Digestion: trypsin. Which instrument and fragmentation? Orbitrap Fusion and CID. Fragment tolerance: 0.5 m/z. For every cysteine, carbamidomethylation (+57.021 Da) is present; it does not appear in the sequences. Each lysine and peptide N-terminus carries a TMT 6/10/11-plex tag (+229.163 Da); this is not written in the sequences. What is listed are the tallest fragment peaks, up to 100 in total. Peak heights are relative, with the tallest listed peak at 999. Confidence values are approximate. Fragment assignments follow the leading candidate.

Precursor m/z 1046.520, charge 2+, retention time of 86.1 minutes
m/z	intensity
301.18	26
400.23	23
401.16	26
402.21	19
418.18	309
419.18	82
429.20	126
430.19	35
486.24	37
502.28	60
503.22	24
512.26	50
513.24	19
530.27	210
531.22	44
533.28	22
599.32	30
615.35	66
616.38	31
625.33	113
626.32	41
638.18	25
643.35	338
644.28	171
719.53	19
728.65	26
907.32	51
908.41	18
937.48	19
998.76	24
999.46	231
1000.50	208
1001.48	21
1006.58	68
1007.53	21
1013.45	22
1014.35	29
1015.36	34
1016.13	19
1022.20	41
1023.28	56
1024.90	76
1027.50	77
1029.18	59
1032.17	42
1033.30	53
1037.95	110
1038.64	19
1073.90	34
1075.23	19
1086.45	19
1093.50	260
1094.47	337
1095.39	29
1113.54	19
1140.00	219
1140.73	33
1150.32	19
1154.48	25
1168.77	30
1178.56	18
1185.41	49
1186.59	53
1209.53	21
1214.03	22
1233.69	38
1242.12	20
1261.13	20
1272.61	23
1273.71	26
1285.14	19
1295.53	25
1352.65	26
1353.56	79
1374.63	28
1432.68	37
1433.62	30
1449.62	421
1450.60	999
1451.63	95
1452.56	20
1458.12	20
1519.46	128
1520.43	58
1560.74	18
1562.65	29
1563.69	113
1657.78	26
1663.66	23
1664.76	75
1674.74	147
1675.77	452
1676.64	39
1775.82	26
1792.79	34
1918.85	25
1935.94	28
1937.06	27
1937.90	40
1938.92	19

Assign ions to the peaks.
301.18: b1
400.23: y4-H2O
418.18: y4
419.18: y4 M+1
429.20: b2
430.19: b2 M+1
502.28: a3
512.26: b3-H2O
530.27: b3
531.22: b3 M+1
533.28: y5
615.35: a4
625.33: b4-H2O
643.35: b4
644.28: b4 M+1
907.32: y8
908.41: y8 M+1
999.46: b8
1006.58: y9
1007.53: y9 M+1
1086.45: b9
1093.50: y10
1272.61: b11
1295.53: y12
1352.65: y13
1432.68: y14-NH3
1433.62: y14-NH3 M+1
1449.62: y14
1562.65: y15
1657.78: b14-NH3
1663.66: y16
1674.74: b14

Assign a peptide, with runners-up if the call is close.
AQTLPGSDSVSTWDGSVR (very likely, 90%)

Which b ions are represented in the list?
b1, b2, b3, b4, b8, b9, b11 and b14.